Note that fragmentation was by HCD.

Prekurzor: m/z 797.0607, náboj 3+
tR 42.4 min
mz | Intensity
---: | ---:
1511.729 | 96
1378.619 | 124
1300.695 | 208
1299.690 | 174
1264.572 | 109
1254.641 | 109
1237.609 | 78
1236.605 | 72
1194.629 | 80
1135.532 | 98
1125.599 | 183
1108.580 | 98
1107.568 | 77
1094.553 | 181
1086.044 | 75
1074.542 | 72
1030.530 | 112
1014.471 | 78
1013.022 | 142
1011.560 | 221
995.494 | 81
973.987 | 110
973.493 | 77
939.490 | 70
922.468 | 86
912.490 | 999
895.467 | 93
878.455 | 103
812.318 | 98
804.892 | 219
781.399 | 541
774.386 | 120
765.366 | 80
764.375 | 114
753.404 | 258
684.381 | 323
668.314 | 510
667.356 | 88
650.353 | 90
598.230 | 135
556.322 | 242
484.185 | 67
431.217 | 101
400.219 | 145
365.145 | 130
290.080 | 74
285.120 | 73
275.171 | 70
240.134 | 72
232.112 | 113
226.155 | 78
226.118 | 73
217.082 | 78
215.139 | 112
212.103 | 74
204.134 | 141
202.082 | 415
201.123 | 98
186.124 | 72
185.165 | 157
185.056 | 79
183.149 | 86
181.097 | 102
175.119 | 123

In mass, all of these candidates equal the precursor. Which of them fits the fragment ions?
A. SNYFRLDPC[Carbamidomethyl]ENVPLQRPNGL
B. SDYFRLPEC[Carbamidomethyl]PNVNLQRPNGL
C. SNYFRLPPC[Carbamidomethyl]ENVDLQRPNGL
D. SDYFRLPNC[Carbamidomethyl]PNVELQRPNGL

C, SNYFRLPPC[Carbamidomethyl]ENVDLQRPNGL. b and y ions matched: 12 for A, 4 for B, 21 for C and 4 for D.

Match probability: 99%
Explained peaks:
- b2-NH3, 185.056
- b2, 202.082
- internal-PN, 212.103
- internal-C[Carbamidomethyl]E, 290.080
- b3, 365.145
- y4, 400.219
- b7-NH3²⁺, 431.217
- internal-PPC[Carbamidomethyl]E, 484.185
- y5, 556.322
- internal-PPC[Carbamidomethyl]EN, 598.230
- y6-NH3, 667.356
- b5, 668.314
- y6, 684.381
- a6, 753.404
- b6-NH3, 764.375
- b6, 781.399
- y14²⁺, 804.892
- b7, 878.455
- y8-NH3, 895.467
- y8, 912.490
- y16²⁺, 939.490
- b16²⁺, 995.494
- y9, 1011.560
- y17²⁺, 1013.022
- y18-NH3²⁺, 1086.044
- y18²⁺, 1094.553
- y10-NH3, 1108.580
- y10, 1125.599
- b9, 1135.532
- y11-NH3, 1237.609
- y11, 1254.641
- b10, 1264.572
- b11, 1378.619
- y13, 1511.729